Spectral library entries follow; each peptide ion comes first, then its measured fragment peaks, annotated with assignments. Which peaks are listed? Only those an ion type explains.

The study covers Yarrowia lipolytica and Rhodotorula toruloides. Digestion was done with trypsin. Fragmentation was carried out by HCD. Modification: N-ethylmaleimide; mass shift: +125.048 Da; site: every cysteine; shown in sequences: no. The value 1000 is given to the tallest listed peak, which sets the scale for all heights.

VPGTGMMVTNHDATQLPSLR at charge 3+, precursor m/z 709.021
110.071 ... 34 "Imm-H"
169.133 ... 61 "a2"
175.118 ... 29 "y1"
197.128 ... 30 "b2"
256.128 ... 30 "int. PGT"
288.119 ... 32 "int. DAT"
472.287 ... 158 "y4"
569.301 ... 47 "y10^2"
585.373 ... 65 "y5"
620.775 ... 77 "b12^2"
675.999 ... 1000 "y19^3"
676.847 ... 52 "y12^2"
703.019 ... 102 "p-18^3"
713.430 ... 58 "y6"
726.380 ... 60 "y13^2"
770.850 ... 28 "b15^2"
791.902 ... 92 "y14^2"
814.475 ... 92 "y7"
857.425 ... 46 "y15^2"
885.513 ... 135 "y8"
885.932 ... 150 "y16^2"
936.456 ... 110 "y17^2"
955.959 ... 51 "y18-18^2"
964.967 ... 422 "y18^2"
1000.539 ... 147 "y9"
1013.494 ... 191 "y19^2"
1352.690 ... 47 "y12"
Confidence: 0.99

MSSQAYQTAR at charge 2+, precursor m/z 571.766
136.075 ... 24 "Imm-Y"
175.118 ... 88 "y1"
191.084 ... 267 "a2"
198.088 ... 37 "int. SQ-18"
201.068 ... 30 "b2-18"
216.097 ... 185 "int. SQ"
219.079 ... 224 "b2"
246.156 ... 75 "y2"
269.124 ... 52 "int. SQA-18"
285.119 ... 25 "int. SSQ-18"
287.133 ... 48 "int. SQA"
288.101 ... 89 "b3-18"
303.130 ... 44 "int. SSQ"
306.112 ... 27 "b3"
347.203 ... 170 "y3"
374.167 ... 61 "int. SSQA"
410.210 ... 83 "y7-18^2"
416.161 ... 39 "b4-18"
419.211 ... 44 "y7^2"
434.168 ... 44 "b4"
450.198 ... 22 "int. SQAY"
453.725 ... 124 "y8-18^2"
454.218 ... 52 "y8-17^2"
462.731 ... 67 "y8^2"
475.262 ... 228 "y4"
497.240 ... 30 "y9-18^2"
505.208 ... 52 "b5"
506.249 ... 34 "y9^2"
562.761 ... 32 "p-18^2"
638.326 ... 733 "y5"
692.332 ... 32 "y6-17"
709.363 ... 1000 "y6"
820.397 ... 95 "y7-17"
837.420 ... 329 "y7"
906.439 ... 29 "y8-18"
907.428 ... 58 "y8-17"
924.452 ... 679 "y8"
993.471 ... 46 "y9-18"
994.458 ... 52 "y9-17"
1011.484 ... 578 "y9"
Confidence: 0.99

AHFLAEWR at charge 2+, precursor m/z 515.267
110.070 ... 50 "Imm-H"
175.118 ... 31 "y1"
181.107 ... 117 "a2"
209.102 ... 630 "b2"
257.139 ... 14 "int. HF-28"
285.134 ... 27 "int. HF"
338.160 ... 21 "b3-18"
344.171 ... 20 "y2-17"
356.171 ... 229 "b3"
361.198 ... 163 "y2"
469.256 ... 32 "b4"
479.748 ... 274 "y7^2"
490.241 ... 27 "y3"
506.262 ... 28 "p-18^2"
540.293 ... 24 "b5"
561.278 ... 143 "y4"
669.335 ... 36 "b6"
674.361 ... 330 "y5"
804.403 ... 14 "y6-17"
821.430 ... 1000 "y6"
Confidence: 0.99

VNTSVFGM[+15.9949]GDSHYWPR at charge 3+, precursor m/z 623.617
110.070 ... 374 "Imm-H"
120.080 ... 247 "Imm-F"
136.075 ... 142 "Imm-Y"
175.118 ... 97 "y1"
197.092 ... 68 "b2-17"
214.118 ... 263 "b2"
272.171 ... 283 "y2"
384.183 ... 154 "b4-18"
423.205 ... 85 "y6^2"
458.254 ... 142 "y3"
509.235 ... 90 "y8^2"
579.259 ... 147 "y10-64^2"
611.259 ... 301 "y10^2"
617.611 ... 290 "p-18^3"
621.313 ... 205 "y4"
652.794 ... 332 "y11-64^2"
684.793 ... 1000 "y11^2"
734.333 ... 309 "y12^2"
777.844 ... 361 "y13^2"
828.367 ... 535 "y14^2"
845.396 ... 99 "y6"
876.370 ... 107 "y15-18^2"
885.391 ... 242 "y15^2"
1017.455 ... 208 "y8"
1157.509 ... 100 "y10-64"
1221.509 ... 164 "y10"
Confidence: 0.99

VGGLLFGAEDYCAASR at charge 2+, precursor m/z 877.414
214.118 ... 139 "b3"
228.133 ... 91 "int. GGL"
262.151 ... 35 "y2"
299.207 ... 170 "a4"
327.202 ... 151 "b4"
333.189 ... 45 "y3"
341.217 ... 185 "int. GGLL"
412.291 ... 130 "a5"
440.285 ... 104 "b5"
559.359 ... 74 "a6"
587.354 ... 75 "b6"
632.277 ... 40 "y5"
795.345 ... 140 "y6"
910.365 ... 105 "y7"
1039.416 ... 186 "y8"
1110.447 ... 209 "y9"
1167.471 ... 1000 "y10"
1314.540 ... 964 "y11"
1427.623 ... 278 "y12"
Confidence: 0.99